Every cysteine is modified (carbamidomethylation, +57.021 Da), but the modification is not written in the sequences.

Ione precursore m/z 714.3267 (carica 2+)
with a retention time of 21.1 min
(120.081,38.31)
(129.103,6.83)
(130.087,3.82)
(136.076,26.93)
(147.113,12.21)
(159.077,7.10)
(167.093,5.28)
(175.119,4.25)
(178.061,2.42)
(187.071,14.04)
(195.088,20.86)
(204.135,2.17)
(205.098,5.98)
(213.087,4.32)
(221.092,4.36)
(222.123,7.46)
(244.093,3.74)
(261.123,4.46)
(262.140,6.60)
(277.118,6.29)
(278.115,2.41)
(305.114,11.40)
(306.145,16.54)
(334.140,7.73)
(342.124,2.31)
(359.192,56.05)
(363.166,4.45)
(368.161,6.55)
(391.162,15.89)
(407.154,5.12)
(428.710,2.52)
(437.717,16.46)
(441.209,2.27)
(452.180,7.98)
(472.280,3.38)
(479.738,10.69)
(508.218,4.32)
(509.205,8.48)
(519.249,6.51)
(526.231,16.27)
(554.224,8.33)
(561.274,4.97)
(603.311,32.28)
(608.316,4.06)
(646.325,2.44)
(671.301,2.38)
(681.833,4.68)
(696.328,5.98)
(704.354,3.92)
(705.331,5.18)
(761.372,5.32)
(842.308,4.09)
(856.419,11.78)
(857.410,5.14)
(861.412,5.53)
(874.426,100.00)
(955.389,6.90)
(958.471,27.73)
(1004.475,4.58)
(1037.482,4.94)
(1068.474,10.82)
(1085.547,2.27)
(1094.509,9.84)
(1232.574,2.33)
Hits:
- GEFGYP[+15.9949]GTP[+15.9949]GTQGK 75%
Assignments:
(120.081,38.31) [immonium F]
(129.103,6.83) [y1-H2O+]
(130.087,3.82) [y1-NH3+]
(136.076,26.93) [immonium Y]
(147.113,12.21) [y1+]
(159.077,7.10) [a2+]
(167.093,5.28) [unassigned]
(175.119,4.25) [unassigned]
(178.061,2.42) [unassigned]
(187.071,14.04) [b2+]
(195.088,20.86) [unassigned]
(204.135,2.17) [y2+]
(205.098,5.98) [internal-FG]
(213.087,4.32) [unassigned]
(221.092,4.36) [internal-GY]
(222.123,7.46) [unassigned]
(244.093,3.74) [unassigned]
(261.123,4.46) [unassigned]
(262.140,6.60) [unassigned]
(277.118,6.29) [internal-EF]
(278.115,2.41) [unassigned]
(305.114,11.40) [unassigned]
(306.145,16.54) [a3+]
(334.140,7.73) [b3+]
(342.124,2.31) [unassigned]
(359.192,56.05) [unassigned]
(363.166,4.45) [a4+]
(368.161,6.55) [internal-FGY]
(391.162,15.89) [b4+]
(407.154,5.12) [unassigned]
(428.710,2.52) [y9-H2O++]
(437.717,16.46) [y9++]
(441.209,2.27) [unassigned]
(452.180,7.98) [unassigned]
(472.280,3.38) [unassigned]
(479.738,10.69) [unassigned]
(508.218,4.32) [unassigned]
(509.205,8.48) [unassigned]
(519.249,6.51) [y10++]
(526.231,16.27) [a5+]
(554.224,8.33) [b5+]
(561.274,4.97) [unassigned]
(603.311,32.28) [y6+]
(608.316,4.06) [unassigned]
(646.325,2.44) [unassigned]
(671.301,2.38) [unassigned]
(681.833,4.68) [unassigned]
(696.328,5.98) [unassigned]
(704.354,3.92) [y7+]
(705.331,5.18) [unassigned]
(761.372,5.32) [y8+]
(842.308,4.09) [unassigned]
(856.419,11.78) [y9-H2O+]
(857.410,5.14) [y9-NH3+]
(861.412,5.53) [unassigned]
(874.426,100.00) [y9+]
(955.389,6.90) [unassigned]
(958.471,27.73) [unassigned]
(1004.475,4.58) [unassigned]
(1037.482,4.94) [y10+]
(1068.474,10.82) [unassigned]
(1085.547,2.27) [unassigned]
(1094.509,9.84) [y11+]
(1232.574,2.33) [unassigned]

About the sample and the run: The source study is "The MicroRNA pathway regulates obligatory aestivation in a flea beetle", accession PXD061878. Sample organism: Psylliodes chrysocephalus. Sample details: material: whole body, adult females (pool of 4). Cleaved with trypsin. Spectra were acquired by HCD fragmentation; the instrument was Q Exactive.